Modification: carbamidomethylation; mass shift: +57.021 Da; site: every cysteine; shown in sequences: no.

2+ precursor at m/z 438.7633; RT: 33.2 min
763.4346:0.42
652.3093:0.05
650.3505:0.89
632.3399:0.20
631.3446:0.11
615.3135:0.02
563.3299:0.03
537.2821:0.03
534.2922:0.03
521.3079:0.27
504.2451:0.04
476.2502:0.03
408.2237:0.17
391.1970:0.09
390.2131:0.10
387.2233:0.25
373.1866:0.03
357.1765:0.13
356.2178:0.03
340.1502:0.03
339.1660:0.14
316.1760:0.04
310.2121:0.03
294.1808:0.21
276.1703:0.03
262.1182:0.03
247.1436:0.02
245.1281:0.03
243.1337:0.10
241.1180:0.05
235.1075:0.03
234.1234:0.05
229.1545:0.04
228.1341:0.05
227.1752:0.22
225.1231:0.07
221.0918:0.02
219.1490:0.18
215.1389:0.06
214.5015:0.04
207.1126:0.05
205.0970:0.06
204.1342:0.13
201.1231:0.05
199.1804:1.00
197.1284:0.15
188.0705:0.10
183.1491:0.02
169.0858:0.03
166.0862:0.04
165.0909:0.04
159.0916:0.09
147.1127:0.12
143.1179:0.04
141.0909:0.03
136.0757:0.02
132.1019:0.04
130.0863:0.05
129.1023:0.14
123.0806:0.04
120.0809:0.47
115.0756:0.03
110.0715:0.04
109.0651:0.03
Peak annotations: 120.0809 [Imm-F], 129.1023 [y(1)-H2O+], 130.0863 [y(1)-NH3+], 147.1127 [y(1)+], 199.1804 [a(2)+], 215.1389 [LE-CO internal], 225.1231 [LE-H2O internal], 227.1752 [b(2)+], 228.1341 [LN internal], 234.1234 [NF-CO internal], 243.1337 [LE internal], 262.1182 [NF internal], 276.1703 [y(2)-H2O+], 294.1808 [y(2)+], 339.1660 [ELN-H2O internal], 356.2178 [b(3)+], 357.1765 [ELN internal], 390.2131 [y(3)-H2O+], 391.1970 [y(3)-NH3+], 408.2237 [y(3)+], 504.2451 [ELNF internal], 521.3079 [y(4)+], 632.3399 [y(5)-H2O+], 650.3505 [y(5)+], 763.4346 [y(6)+]
Hits: {"LLELNFK": 0.99}
PTMs: none; Error: +0.4 ppm; Intensity explained: 71%; Source protein: Uncharacterized protein (JBJ86_15540, A0AAN5T2N2); Measured neutral mass: 875.512 Da; Peptide ends: one end was not made by the enzyme

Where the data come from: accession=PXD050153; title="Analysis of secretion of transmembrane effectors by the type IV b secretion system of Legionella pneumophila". Sample from Legionella pneumophila. Protease for the digest: trypsin. Precursors were fragmented using HCD; instrument: Q Exactive.